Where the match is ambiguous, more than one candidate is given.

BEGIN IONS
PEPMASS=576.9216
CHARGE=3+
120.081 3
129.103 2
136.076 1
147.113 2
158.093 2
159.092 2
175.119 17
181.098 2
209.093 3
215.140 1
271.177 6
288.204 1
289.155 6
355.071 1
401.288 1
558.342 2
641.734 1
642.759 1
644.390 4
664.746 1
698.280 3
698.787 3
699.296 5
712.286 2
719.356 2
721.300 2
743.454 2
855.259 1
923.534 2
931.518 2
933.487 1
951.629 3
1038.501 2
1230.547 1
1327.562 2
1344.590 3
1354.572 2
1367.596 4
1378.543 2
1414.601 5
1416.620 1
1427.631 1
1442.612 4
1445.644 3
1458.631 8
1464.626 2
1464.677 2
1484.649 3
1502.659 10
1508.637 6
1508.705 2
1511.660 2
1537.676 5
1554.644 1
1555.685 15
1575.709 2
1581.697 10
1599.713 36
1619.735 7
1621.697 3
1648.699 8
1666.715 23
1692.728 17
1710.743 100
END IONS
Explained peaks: -
What it could be: unknown

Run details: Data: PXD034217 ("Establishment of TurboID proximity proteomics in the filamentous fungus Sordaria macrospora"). The biological source of the sample is Sordaria macrospora. Sample details: material: mycelium; medium: Sordaria Westergaard's medium with 50 nM biotin and 40 mg/L arginine; time: 4 days growth; treatment: biotin boost 10 µM, 30 min; extract: biotin affinity purification (Strep-Tactin). Proteolysis was carried out with trypsin. Measurements were performed with Q Exactive HF as the instrument. Note that fragments of known charge are reported as if singly charged.